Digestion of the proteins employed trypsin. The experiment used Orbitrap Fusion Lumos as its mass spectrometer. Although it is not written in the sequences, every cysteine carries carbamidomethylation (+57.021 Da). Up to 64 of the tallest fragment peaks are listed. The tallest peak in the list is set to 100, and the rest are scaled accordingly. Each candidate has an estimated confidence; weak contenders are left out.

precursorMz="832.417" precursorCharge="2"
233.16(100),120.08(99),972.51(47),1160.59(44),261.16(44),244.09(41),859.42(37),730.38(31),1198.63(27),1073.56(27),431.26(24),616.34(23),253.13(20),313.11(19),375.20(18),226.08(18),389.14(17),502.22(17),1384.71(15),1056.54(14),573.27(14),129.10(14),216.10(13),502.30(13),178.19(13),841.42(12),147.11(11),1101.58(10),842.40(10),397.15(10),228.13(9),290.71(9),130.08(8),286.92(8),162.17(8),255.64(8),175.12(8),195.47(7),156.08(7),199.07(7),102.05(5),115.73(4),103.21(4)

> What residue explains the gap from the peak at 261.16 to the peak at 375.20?
The match is asparagine (N): gap 114.04, residue mass 114.04.

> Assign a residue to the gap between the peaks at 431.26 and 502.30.
The separation is 71.04, consistent with alanine (A) at residue mass 71.04.

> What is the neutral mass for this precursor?
It comes to 1662.819 Da, via (m/z − 1.00728) × 2.

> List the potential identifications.
FLNESTLENNAGNLK
Confidence: near certain
Competing matches: nothing close

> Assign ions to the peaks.
147.11  y1
431.26  y4
502.30  y5
616.34  y6
730.38  y7
859.42  y8
972.51  y9
1073.56  y10
1160.59  y11
261.16  b2
375.20  b3
129.10  y1-H2O
130.08  y1-NH3
841.42  y8-H2O
842.40  y8-NH3
1056.54  y10-NH3
573.27  b5-H2O
233.16  a2
216.10  int NE-CO
226.08  int NE-H2O
228.13  int LN
244.09  int NE
102.05  Imm-E
120.08  Imm-F

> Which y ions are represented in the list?
y1, y4, y5, y6, y7, y8, y9, y10 and y11.

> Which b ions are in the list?
b2 and b3.

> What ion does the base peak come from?
Identity of m/z 233.16: a2 - the first 2 residues (FL), charge 1+, minus CO.

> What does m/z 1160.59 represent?
At m/z 1160.59: y11, corresponding to the last 11 residues (STLENNAGNLK), charge 1+.